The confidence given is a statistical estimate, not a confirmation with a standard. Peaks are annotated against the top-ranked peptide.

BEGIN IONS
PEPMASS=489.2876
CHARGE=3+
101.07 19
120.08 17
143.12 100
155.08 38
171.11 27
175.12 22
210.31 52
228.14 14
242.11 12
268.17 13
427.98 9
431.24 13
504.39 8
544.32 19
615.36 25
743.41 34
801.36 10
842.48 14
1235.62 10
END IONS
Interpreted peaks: 175.12 (y1 +R) | 431.24 (y3 +QQ) | 544.32 (y4 +L) | 615.36 (y5 +A) | 743.41 (y6 +Q) | 842.48 (y7 +V) | 171.11 (b2 +GL) | 143.12 (a2) | 155.08 (int PG) | 228.14 (int VQ) | 242.11 (int SPG) | 268.17 (int PGL) | 101.07 (immonium Q)
ID: GLVSPGLVQALQQR - 0.99
Modified residues: none; Elemental formula: C64H112N20O19; Precursor error: -0.2 ppm; Intensity explained: 77%; Backbone bonds with an ion: 7 of 13; From protein: Glutathione hydrolase proenzyme (ggt, Q0KCN2); Measured neutral mass: 1464.841 Da

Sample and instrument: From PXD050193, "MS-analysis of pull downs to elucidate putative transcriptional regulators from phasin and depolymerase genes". The sample was obtained from Cupriavidus necator H16. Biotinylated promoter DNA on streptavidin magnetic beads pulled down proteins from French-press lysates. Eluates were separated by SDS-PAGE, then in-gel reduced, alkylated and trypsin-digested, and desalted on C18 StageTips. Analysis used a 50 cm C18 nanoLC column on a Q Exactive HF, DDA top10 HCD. Conditions of this sample: strain: Re2058/pCB113 (derived from H16); material: promoter pull-down eluate from crude protein extract; medium: mineral salts medium with canola oil and urea; treatment: promoter DNA pull-down. Digestion of the proteins employed trypsin. Acquired on Q Exactive HF. The software merged each recognised isotope cluster into one peak at charge 1.